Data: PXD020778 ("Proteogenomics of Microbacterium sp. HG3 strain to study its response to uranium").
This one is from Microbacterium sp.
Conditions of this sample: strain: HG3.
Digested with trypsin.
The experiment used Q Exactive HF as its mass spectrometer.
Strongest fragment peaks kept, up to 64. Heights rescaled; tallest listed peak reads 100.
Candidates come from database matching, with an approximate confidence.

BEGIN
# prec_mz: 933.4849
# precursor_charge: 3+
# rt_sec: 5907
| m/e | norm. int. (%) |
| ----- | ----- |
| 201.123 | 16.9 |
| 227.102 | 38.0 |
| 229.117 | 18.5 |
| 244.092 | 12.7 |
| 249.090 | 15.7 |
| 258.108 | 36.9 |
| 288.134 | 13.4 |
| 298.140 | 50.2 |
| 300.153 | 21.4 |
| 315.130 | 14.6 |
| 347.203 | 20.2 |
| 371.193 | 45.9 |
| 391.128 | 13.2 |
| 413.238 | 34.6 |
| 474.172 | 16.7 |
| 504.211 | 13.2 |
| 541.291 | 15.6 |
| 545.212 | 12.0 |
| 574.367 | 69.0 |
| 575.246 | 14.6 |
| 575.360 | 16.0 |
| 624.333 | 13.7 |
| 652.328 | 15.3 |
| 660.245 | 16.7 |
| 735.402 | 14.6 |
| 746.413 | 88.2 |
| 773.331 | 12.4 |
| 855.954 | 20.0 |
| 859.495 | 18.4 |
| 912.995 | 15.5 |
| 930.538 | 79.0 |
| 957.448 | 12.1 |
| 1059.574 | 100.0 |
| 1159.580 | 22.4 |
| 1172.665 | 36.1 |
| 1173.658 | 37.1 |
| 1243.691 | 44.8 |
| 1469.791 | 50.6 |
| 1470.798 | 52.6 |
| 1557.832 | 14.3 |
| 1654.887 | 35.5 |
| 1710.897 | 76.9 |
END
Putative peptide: AIIDAGM(+15.99)TWIGPSPEAIEALGDKVTAR - 90%
Modified residues: oxidation on M7 | Elemental formula: C123H200N32O40S | Calculated monoisotopic mass: 2797.4320 Da | Mass error: +0.3 ppm | Backbone bonds with an ion: 12 of 26 | Neutral mass: 2797.433 Da
Ions assigned:
m/z 1059.574: y10
m/z 746.413: y7
m/z 930.538: y9
m/z 1710.897: y17
m/z 574.367: y5
m/z 1470.798: y14 isotope
m/z 1469.791: y14
m/z 298.140: internal PEA
m/z 371.193: internal EALG
m/z 1243.691: y12
m/z 227.102: internal PE
m/z 1173.658: y11 isotope
m/z 1172.665: y11
m/z 413.238: b4
m/z 300.153: internal IDA
m/z 347.203: y3
m/z 855.954: y17 2+
m/z 229.117: internal ID
m/z 859.495: y8
m/z 201.123: internal VT
m/z 249.090: internal M(+15.99)T
m/z 541.291: b6
m/z 735.402: y14 2+
m/z 624.333: b7-CH4SO
m/z 288.134: internal TW
m/z 391.128: internal DAGM(+15.99)
m/z 244.092: internal DAG
m/z 957.448: b9-H2O